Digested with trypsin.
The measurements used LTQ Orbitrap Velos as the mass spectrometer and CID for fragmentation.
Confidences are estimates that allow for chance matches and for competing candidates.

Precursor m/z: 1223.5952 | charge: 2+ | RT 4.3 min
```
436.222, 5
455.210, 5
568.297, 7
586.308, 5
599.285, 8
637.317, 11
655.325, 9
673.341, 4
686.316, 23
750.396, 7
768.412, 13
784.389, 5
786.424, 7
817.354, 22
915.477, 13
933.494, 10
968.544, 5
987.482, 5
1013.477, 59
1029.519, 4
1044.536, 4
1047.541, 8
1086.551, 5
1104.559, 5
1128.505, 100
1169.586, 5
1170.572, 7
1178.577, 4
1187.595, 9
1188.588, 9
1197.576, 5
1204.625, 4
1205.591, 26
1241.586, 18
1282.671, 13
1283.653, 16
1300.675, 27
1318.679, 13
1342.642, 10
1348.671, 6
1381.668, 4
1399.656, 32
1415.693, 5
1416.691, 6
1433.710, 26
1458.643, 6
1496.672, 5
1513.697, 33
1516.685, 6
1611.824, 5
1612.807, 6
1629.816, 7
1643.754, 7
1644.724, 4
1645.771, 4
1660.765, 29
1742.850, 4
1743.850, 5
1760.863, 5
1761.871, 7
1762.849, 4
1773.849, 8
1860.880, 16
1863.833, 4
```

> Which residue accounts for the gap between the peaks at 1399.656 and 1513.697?
Subtraction gives 114.041, which matches the residue mass of asparagine (N) (114.043).

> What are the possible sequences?
EETLLSLFNGTIDPVMSYMTGK - high, 99%

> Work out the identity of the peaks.
436.222	y4
599.285	y5
686.316	y6
817.354	y7
1013.477	y9
1128.505	y10
1241.586	y11
1342.642	y12
1399.656	y13
1513.697	y14
1660.765	y15
1773.849	y16
1860.880	y17
987.482	y18^2+
586.308	b5
673.341	b6
786.424	b7
933.494	b8
1047.541	b9
1104.559	b10
1205.591	b11
1318.679	b12
1433.710	b13
1629.816	b15
1760.863	b16
1496.672	y14-NH3
1643.754	y15-NH3
455.210	b4-H2O
568.297	b5-H2O
655.325	b6-H2O
768.412	b7-H2O
915.477	b8-H2O
1029.519	b9-H2O
1086.551	b10-H2O
1187.595	b11-H2O
1188.588	b11-NH3
1300.675	b12-H2O
1415.693	b13-H2O
1416.691	b13-NH3
1611.824	b15-H2O
1612.807	b15-NH3
1742.850	b16-H2O
1743.850	b16-NH3
1761.871	b16 isotope

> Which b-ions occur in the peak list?
b5, b6, b7, b8, b9, b10, b11, b12, b13, b15 and b16.

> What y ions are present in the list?
y4, y5, y6, y7, y9, y10, y11, y12, y13, y14, y15, y16, y17 and y18.

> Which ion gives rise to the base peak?
The peak at m/z 1128.505 belongs to y10, i.e. the last 10 residues (DPVMSYMTGK), charge 1+.

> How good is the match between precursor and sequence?
The error is -2.0 ppm relative to the theoretical m/z of 1223.5977.